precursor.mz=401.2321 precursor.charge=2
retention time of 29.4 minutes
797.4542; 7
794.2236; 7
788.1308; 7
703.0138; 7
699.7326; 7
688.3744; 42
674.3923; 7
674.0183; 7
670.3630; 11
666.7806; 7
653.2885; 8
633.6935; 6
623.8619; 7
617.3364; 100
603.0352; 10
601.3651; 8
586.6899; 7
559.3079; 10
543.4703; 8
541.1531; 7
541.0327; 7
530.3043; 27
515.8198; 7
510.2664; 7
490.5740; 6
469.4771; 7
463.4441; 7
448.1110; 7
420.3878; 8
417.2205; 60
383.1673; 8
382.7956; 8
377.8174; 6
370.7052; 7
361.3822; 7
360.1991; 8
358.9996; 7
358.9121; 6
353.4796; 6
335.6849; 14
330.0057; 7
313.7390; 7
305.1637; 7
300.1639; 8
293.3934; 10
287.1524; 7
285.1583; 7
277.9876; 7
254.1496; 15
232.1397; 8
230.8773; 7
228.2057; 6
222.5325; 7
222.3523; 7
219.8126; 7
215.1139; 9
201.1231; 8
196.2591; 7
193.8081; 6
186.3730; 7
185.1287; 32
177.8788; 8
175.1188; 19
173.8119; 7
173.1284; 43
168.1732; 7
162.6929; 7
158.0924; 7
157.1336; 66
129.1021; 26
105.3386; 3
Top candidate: LASLGQGR
Match probability: 99%
Other possibilities: nothing close
PTMs: none
Chemical formula: C33H60N12O11
Monoisotopic mass: 800.4505 Da
Matched intensity: 54%
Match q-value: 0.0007
Source protein: Glutamate-rich WD repeat-containing protein 1 (CHLRE_17g724850v5, A0A2K3CQJ9)
Taxon: Chlamydomonas reinhardtii
Observed mass: 800.450 Da
Labelled peaks: 617.3364 y6 | 157.1336 a2 | 417.2205 y4 | 173.1284 SL-CO internal | 688.3744 y7 | 185.1287 b2 | 530.3043 y5 | 175.1188 y1 | 254.1496 b3-H2O | 335.6849 y7-H2O²⁺ | 670.3630 y7-H2O | 215.1139 y2-NH3 | 232.1397 y2 | 360.1991 y3 | 300.1639 y6-H2O²⁺ | 201.1231 SL internal | 158.0924 y1-NH3

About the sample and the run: The sample was taken from Chlamydomonas reinhardtii. Digestion was done with trypsin. Note that the instrument was Orbitrap Fusion.